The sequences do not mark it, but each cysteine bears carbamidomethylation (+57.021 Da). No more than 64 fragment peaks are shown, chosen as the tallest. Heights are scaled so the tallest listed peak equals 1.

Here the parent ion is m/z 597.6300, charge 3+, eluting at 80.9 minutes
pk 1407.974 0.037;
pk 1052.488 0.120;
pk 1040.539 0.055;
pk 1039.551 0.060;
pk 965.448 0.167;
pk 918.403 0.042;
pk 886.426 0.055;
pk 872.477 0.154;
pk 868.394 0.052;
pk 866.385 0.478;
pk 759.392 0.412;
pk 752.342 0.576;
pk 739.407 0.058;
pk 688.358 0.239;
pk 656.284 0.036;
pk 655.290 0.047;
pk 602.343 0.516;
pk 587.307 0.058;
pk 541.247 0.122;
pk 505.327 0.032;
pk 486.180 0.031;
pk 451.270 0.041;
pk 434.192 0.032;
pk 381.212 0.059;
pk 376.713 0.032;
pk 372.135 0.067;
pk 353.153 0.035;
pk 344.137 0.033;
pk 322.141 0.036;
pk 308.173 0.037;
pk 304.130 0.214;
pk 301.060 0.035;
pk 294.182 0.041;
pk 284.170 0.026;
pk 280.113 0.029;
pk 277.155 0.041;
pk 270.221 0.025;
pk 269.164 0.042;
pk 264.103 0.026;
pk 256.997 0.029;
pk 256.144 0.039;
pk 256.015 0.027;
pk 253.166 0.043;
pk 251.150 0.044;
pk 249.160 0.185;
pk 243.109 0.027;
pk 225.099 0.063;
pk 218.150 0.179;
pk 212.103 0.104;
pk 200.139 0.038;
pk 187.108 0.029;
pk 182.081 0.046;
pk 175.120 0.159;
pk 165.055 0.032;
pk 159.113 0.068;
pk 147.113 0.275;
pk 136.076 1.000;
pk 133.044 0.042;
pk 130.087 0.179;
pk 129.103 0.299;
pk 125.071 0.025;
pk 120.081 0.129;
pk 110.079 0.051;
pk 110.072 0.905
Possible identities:
* IRFANHSVNPNCYAK, probability 99%
PTMs: only the fixed ones; Molecular formula: C78H119N25O22S; Precursor mass error: -0.0 ppm; Intensity explained: 69%
Identified fragments:
pk 1407.974 0.037 none;
pk 1052.488 0.120 y9;
pk 1040.539 0.055 none;
pk 1039.551 0.060 b9;
pk 965.448 0.167 y8;
pk 918.403 0.042 none;
pk 886.426 0.055 none;
pk 872.477 0.154 none;
pk 868.394 0.052 none;
pk 866.385 0.478 y7;
pk 759.392 0.412 none;
pk 752.342 0.576 y6;
pk 739.407 0.058 b6;
pk 688.358 0.239 none;
pk 656.284 0.036 none;
pk 655.290 0.047 y5;
pk 602.343 0.516 b5;
pk 587.307 0.058 none;
pk 541.247 0.122 y4;
pk 505.327 0.032 none;
pk 486.180 0.031 int NPNC;
pk 451.270 0.041 none;
pk 434.192 0.032 none;
pk 381.212 0.059 y3;
pk 376.713 0.032 none;
pk 372.135 0.067 int PNC;
pk 353.153 0.035 none;
pk 344.137 0.033 none;
pk 322.141 0.036 none;
pk 308.173 0.037 none;
pk 304.130 0.214 none;
pk 301.060 0.035 none;
pk 294.182 0.041 none;
pk 284.170 0.026 none;
pk 280.113 0.029 none;
pk 277.155 0.041 none;
pk 270.221 0.025 none;
pk 269.164 0.042 none;
pk 264.103 0.026 none;
pk 256.997 0.029 none;
pk 256.144 0.039 none;
pk 256.015 0.027 none;
pk 253.166 0.043 b2-NH3;
pk 251.150 0.044 none;
pk 249.160 0.185 none;
pk 243.109 0.027 none;
pk 225.099 0.063 int HS;
pk 218.150 0.179 y2;
pk 212.103 0.104 int NP;
pk 200.139 0.038 y2-H2O;
pk 187.108 0.029 int SV;
pk 182.081 0.046 none;
pk 175.120 0.159 none;
pk 165.055 0.032 none;
pk 159.113 0.068 int SV-CO;
pk 147.113 0.275 y1;
pk 136.076 1.000 imm Y;
pk 133.044 0.042 imm C(cam);
pk 130.087 0.179 y1-NH3;
pk 129.103 0.299 y1-H2O;
pk 125.071 0.025 none;
pk 120.081 0.129 imm F;
pk 110.079 0.051 none;
pk 110.072 0.905 imm H

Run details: Organism(s): Homo sapiens. Sample conditions: strain: HEK293T; material: cells; method: Q Exactive, data-dependent MS/MS. Digestion enzyme: trypsin. Which fragmentation method? HCD.